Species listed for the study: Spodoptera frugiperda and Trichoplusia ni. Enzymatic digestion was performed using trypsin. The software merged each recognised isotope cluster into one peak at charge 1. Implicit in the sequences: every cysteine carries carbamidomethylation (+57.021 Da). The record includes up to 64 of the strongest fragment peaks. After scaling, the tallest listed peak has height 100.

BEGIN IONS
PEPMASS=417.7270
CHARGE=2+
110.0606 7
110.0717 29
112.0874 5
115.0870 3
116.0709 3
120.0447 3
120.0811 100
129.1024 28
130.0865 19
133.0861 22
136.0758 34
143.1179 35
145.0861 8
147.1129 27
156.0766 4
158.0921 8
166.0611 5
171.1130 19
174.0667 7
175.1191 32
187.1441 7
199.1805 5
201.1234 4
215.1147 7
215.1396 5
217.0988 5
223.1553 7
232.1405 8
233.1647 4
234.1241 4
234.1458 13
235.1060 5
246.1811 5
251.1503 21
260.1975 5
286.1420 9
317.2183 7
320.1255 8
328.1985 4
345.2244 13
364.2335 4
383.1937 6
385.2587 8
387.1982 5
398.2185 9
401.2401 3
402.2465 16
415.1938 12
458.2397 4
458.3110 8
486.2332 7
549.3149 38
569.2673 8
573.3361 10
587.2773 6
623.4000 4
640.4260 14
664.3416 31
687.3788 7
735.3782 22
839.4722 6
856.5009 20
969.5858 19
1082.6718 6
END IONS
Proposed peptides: {"VADFGLGR": "likely, 80%", "VADFGVAR": "long shot, 15%"}
The evidence is split between these peptides.
Neutral mass: 833.439 Da
Interpreted peaks (best match): 120.08 (Imm-F); 549.31 (y5); 143.12 (a2); 175.12 (y1); 664.34 (y6); 735.38 (y7); 171.11 (b2); 402.25 (y4); 345.22 (y3); 415.19 (b4-H2O); 286.14 (b3); 232.14 (y2); 158.09 (y1-NH3); 320.13 (int DFG); 215.11 (y2-NH3); 112.09 (Imm-R-NH3); 328.20 (y3-NH3)